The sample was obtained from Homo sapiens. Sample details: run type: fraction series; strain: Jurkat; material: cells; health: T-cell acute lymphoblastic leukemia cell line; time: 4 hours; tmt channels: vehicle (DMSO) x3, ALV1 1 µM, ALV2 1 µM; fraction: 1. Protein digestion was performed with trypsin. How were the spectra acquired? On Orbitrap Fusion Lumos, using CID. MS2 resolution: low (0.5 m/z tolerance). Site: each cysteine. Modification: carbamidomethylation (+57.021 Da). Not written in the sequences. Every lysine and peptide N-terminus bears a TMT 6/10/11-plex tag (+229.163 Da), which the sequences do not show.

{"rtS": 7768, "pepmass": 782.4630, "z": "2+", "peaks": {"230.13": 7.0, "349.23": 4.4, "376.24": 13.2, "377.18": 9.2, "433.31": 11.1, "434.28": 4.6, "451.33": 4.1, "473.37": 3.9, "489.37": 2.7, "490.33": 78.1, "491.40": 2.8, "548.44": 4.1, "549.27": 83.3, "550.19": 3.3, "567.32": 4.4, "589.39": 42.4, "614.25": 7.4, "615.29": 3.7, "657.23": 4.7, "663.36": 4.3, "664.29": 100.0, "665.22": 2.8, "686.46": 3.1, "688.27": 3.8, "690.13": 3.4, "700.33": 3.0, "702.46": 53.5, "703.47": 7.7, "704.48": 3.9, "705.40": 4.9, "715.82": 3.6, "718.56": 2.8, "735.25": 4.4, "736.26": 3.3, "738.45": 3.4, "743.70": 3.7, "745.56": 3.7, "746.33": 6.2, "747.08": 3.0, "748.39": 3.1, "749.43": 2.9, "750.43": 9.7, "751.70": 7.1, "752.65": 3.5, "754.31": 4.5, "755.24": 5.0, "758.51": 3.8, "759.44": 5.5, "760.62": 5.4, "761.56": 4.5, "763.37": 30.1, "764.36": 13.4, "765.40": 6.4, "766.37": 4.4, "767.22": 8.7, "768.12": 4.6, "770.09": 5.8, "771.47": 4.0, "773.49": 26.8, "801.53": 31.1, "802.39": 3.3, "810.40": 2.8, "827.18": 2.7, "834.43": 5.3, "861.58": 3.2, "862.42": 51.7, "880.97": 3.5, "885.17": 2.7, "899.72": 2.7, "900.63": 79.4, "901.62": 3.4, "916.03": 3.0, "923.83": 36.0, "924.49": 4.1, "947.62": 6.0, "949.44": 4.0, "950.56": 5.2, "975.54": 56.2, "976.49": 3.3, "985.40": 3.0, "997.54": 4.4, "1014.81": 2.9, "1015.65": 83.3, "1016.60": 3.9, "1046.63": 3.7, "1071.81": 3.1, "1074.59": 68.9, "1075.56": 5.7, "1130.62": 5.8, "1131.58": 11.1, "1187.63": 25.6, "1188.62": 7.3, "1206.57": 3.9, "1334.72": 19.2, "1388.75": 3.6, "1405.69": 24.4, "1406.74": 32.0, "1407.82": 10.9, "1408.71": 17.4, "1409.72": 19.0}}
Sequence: FGDDVVLVGGK
Assignment confidence: 99%
Close rivals: none
Elemental formula: C66[13C]8H120N14[15N]2O20
Theoretical neutral mass: 1562.9074 Da
Precursor mass error: +2.6 ppm
Backbone bonds with an ion: 10 of 10
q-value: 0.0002
Protein: Eukaryotic translation initiation factor 2-alpha kinase 3 (EIF2AK3, Q9NZJ5)
Protein positions: 188-198
Order not fixed by the main ion series: none
Assigned peaks:
  349.23 a1
  376.24 y1
  377.18 b1
  433.31 y2
  434.28 b2
  473.37 y3-NH3
  490.33 y3
  491.40 y3 M+1
  549.27 b3
  550.19 b3 M+1
  589.39 y4
  664.29 b4
  665.22 b4 M+1
  702.46 y5
  703.47 y5 M+1
  763.37 b5
  764.36 b5 M+1
  773.49 parent-H2O²⁺
  801.53 y6
  802.39 y6 M+1
  834.43 a6
  862.42 b6
  900.63 y7
  901.62 y7 M+1
  975.54 b7
  976.49 b7 M+1
  997.54 y8-H2O
  1015.65 y8
  1016.60 y8 M+1
  1046.63 a8
  1074.59 b8
  1075.56 b8 M+1
  1130.62 y9
  1131.58 b9
  1187.63 y10